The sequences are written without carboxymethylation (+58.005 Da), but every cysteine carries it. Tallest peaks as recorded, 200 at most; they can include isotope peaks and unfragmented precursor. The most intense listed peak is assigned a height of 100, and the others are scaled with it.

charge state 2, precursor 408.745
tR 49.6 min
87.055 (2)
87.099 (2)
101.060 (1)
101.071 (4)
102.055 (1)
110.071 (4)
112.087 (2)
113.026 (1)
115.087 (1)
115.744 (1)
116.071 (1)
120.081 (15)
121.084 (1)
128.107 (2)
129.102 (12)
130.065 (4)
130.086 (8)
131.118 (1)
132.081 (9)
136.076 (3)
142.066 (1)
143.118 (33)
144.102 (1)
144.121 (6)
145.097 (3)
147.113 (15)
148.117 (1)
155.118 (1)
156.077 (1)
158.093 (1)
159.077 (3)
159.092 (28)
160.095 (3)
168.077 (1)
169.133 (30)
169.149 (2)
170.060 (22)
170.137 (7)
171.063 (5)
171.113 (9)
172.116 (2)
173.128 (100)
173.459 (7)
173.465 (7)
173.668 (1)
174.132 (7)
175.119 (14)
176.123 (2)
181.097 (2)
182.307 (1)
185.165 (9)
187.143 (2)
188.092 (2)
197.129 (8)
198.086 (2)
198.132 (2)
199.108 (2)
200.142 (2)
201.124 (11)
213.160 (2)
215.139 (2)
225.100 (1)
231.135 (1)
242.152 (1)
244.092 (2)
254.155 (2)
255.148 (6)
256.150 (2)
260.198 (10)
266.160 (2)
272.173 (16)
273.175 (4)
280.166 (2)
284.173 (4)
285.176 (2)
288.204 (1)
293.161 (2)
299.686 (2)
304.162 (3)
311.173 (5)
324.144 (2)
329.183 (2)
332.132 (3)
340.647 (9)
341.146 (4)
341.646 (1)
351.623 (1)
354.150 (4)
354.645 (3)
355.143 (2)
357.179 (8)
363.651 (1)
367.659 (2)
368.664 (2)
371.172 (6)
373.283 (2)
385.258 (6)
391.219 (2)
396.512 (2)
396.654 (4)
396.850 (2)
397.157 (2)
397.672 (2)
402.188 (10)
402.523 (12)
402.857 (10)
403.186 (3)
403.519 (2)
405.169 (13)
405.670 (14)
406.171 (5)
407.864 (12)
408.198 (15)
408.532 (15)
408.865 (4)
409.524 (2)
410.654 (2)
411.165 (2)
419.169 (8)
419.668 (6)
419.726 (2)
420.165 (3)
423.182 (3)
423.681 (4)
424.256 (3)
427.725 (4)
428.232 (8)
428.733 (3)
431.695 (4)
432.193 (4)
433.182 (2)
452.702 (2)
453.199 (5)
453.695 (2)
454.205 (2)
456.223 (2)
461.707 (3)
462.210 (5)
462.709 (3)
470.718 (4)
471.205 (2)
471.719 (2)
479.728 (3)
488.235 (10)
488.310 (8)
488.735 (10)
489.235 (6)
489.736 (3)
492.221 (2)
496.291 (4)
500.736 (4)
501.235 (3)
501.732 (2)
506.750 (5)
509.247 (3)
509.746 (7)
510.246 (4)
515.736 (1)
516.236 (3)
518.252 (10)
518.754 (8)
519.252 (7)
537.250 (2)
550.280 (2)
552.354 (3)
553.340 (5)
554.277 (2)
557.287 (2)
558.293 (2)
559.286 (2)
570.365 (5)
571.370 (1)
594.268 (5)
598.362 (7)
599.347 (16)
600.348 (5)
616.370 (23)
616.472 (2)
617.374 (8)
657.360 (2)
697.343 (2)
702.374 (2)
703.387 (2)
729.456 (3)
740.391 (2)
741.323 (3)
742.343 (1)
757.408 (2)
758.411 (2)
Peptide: SLQS[Formyl]LLK
Confidence: 0.90
Modifications: formylation on S4 | Calculated mass: 815.4753 Da | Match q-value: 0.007
Assignments: a2 at 173.128; y5 at 616.370; y5-NH3 at 599.347; y1 at 147.113; y1-H2O at 129.102; b2 at 201.124; y2 at 260.198; y4 at 488.310; int LQS[Formyl] at 357.179; y1-NH3 at 130.086; y5+i at 617.374; y5-H2O at 598.362; b3-H2O at 311.173; y5-NH3+i at 600.348; immonium Q at 101.071; y6 at 729.456; y3 at 373.283; b5 at 557.287; y5-H2O²⁺ at 299.686; b3 at 329.183; y1+i at 148.117

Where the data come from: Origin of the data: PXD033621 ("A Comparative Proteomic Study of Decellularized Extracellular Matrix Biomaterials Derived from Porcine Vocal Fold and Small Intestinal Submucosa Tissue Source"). The sample was sourced from Sus scrofa. The sample: material: vocal fold; treatment: native (not decellularized). Peptides were generated by digestion with trypsin. The mass spectrometer used for acquisition was Orbitrap Fusion.